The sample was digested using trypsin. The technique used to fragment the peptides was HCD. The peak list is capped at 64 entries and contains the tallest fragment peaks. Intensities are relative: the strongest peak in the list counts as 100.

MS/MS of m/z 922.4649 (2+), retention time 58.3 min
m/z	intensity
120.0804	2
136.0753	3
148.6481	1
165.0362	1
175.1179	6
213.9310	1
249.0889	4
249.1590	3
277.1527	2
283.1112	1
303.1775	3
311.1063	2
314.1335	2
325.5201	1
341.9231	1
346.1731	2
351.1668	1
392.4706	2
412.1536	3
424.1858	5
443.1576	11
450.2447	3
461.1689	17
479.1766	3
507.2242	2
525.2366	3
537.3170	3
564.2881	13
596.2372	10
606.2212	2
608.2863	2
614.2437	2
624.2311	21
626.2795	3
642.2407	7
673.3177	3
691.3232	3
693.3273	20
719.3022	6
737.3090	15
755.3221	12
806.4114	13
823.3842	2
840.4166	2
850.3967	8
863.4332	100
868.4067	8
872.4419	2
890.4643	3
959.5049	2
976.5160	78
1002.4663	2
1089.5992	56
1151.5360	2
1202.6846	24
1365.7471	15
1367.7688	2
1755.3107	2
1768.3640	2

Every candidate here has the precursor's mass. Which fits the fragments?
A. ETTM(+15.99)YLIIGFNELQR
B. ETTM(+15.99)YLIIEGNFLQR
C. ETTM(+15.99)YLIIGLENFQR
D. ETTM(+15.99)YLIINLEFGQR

Chosen: C (ETTM(+15.99)YLIIGLENFQR). Looking at matched b and y ions, we get 12 for A, 11 for B, 15 for C and 11 for D.

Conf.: 0.99
What each peak is: 175.1179 = y1, 303.1775 = y2, 450.2447 = y3, 564.2881 = y4, 693.3273 = y5, 806.4114 = y6, 863.4332 = y7, 976.5160 = y8, 1089.5992 = y9, 1202.6846 = y10, 1365.7471 = y11, 479.1766 = b4, 642.2407 = b5, 755.3221 = b6, 868.4067 = b7, 314.1335 = b3-H2O, 461.1689 = b4-H2O, 624.2311 = b5-H2O, 691.3232 = b6-CH4SO, 737.3090 = b6-H2O, 850.3967 = b7-H2O, 614.2437 = a5, 840.4166 = a7, 890.4643 = prec-CH4SO++, 249.0889 = int TM(+15.99), 249.1590 = int YL-CO, 277.1527 = int YL, 283.1112 = int M(+15.99)Y-CO, 311.1063 = int M(+15.99)Y, 412.1536 = int TM(+15.99)Y, 424.1858 = int M(+15.99)YL, 525.2366 = int TM(+15.99)YL, 120.0804 = imm(F), 136.0753 = imm(Y)